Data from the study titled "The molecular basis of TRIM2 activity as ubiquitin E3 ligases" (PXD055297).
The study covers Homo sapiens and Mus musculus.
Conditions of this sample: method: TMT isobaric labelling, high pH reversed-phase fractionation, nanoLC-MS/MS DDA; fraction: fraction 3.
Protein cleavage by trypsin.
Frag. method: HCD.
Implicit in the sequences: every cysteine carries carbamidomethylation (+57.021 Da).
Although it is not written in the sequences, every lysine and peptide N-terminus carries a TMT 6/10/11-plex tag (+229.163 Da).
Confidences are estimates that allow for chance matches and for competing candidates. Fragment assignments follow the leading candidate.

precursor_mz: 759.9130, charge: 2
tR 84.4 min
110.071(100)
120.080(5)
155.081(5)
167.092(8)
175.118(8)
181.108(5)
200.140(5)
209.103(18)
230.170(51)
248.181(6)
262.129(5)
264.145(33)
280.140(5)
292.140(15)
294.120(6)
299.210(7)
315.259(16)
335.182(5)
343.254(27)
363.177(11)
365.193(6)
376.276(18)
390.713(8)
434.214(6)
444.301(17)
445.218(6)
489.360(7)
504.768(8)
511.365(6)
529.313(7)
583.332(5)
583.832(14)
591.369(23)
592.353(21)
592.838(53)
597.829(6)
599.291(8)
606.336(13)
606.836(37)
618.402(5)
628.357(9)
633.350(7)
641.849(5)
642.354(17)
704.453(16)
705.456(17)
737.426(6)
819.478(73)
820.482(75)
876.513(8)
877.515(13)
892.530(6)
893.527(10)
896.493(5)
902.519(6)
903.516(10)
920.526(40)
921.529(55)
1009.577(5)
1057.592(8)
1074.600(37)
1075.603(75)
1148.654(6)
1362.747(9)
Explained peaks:
y4: 445.218
y6 +PG: 599.291
b1 +I: 343.254
b2 +T: 444.301
b3 +F: 591.369
b4 +L: 704.453
b5 +D: 819.478
b6 +T: 920.526
b8 +PG: 1074.600
b9^2+ +H: 606.336
b10^2+ +A: 641.849
b6-18: 902.519
a1: 315.259
a6: 892.530
int(HAA): 280.140
int(PGH): 292.140
int(PGHA): 363.177
int(PGHAA): 434.214
immonium H: 110.071
immonium F: 120.080
whole tag: 230.170
b5 isotope: 820.482
Candidate: ITFLDTPGHAAF
Confidence in the match: 99%
Modified residues: only the fixed ones | Monoisotopic mass: 1517.8081 Da | Precursor error: +2.2 ppm | Share of listed intensity explained: 50% | Bond coverage: 9 of 11 | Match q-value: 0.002 | Neutral mass: 1517.811 Da | Specificity: one end was not made by the enzyme | Order not shown by the fragments: P7-G8, A11-F12